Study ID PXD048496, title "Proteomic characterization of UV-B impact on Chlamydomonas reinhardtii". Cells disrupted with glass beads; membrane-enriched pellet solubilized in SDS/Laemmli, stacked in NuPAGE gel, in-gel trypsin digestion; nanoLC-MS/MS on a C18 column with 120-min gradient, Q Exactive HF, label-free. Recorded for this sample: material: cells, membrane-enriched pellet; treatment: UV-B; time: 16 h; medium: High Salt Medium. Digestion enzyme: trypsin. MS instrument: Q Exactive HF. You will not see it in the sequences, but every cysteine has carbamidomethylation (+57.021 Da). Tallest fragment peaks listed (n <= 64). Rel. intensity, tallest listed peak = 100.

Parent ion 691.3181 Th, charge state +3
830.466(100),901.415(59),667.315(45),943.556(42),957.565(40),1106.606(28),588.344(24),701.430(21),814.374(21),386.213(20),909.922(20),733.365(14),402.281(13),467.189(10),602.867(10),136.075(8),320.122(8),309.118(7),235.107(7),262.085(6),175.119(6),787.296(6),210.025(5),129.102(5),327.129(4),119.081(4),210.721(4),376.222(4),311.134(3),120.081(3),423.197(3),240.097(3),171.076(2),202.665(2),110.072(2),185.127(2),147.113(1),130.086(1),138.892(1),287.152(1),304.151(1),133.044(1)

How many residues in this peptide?
Residue count: 17.

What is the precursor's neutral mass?
Evaluating 3 × (m/z − 1.00728) gives 2070.932 Da.

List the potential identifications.
  TCTNAEECYIELADKVR | secure, 99%

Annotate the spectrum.
133.044 -> imm(C(cam)) | 136.075 -> imm(Y) | 175.119 -> y1 | 185.127 -> LA internal | 262.085 -> b2 | 402.281 -> y3 | 588.344 -> y5 | 701.430 -> y6 | 830.466 -> y7 | 943.556 -> y8 | 1106.606 -> y9